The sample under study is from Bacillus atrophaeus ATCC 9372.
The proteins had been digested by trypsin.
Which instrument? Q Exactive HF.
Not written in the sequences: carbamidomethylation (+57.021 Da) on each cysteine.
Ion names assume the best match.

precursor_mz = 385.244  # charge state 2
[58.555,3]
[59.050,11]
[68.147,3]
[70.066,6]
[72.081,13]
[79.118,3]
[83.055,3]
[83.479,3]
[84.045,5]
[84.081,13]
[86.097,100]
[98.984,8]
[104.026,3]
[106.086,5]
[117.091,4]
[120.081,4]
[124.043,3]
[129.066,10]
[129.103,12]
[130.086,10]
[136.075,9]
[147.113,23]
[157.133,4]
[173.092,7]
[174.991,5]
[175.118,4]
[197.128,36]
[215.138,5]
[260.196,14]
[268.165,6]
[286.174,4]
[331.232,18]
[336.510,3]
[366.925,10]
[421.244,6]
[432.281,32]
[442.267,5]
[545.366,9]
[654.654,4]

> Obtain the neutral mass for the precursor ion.
From (m/z − 1.00728) × 2 we get 768.473 Da.

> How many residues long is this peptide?
Residues: 7.

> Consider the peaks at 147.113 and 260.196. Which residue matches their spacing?
The gap is 113.083, which matches leucine or isoleucine (L/I), residue mass 113.084.

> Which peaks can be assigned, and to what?
147.113 = y1 +K, 260.196 = y2 +I, 331.232 = y3 +A, 432.281 = y4 +T, 545.366 = y5 +I, 129.103 = y1-H2O, 130.086 = y1-NH3, 421.244 = b4-H2O, 84.045 = a1, 197.128 = a2, 173.092 = int. TA, 215.138 = int. IT, 268.165 = int. ITA-H2O, 286.174 = int. ITA, 84.081 = immonium K-NH3, 86.097 = immonium L/I

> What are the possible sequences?
#1 [Gln->pyro-Glu]-QIITAIK (99%)